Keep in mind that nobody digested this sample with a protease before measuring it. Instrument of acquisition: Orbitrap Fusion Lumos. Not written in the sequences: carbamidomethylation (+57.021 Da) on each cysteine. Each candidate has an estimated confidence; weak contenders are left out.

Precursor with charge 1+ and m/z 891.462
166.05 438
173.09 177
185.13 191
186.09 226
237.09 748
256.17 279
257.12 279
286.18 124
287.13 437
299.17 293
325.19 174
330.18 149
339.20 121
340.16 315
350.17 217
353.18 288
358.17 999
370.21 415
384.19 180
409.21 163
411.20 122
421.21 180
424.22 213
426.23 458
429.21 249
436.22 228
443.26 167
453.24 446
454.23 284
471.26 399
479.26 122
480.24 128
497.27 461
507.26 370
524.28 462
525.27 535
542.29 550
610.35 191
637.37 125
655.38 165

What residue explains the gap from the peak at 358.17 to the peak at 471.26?
Here the gap is 113.09, a match for leucine or isoleucine (L/I) with its residue mass of 113.08.

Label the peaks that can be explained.
y1 +M[+15.9949] 166.05, y2 +A 237.09, y3 +L 350.17, y4 +A 421.21, b2 +TA 173.09, b3 +N 287.13, b4 +A 358.17, b5 +L 471.26, b6 +A 542.29, b7 +L 655.38, y3-CH4SO 286.18, b4-H2O 340.16, b5-H2O 453.24, b5-NH3 454.23, b6-H2O 524.28, b6-NH3 525.27, b7-H2O 637.37, a4 330.18, a5 443.26, internal AL 185.13, internal AN 186.09, internal ALA 256.17, internal ANA 257.12, internal NAL 299.17, internal ANAL 370.21

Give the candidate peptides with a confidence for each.
TANALALAM[+15.9949] - confident

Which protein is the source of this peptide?
Proteasome subunit beta type-6 (PSMB6, P28072), residues 190 to 198.

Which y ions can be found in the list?
y1, y2, y3 and y4.

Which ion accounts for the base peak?
The ion b4 accounts for m/z 358.17: the first 4 residues (TANA), charge 1+.

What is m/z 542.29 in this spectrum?
Peak m/z 542.29 -> b6: the first 6 residues (TANALA), charge 1+.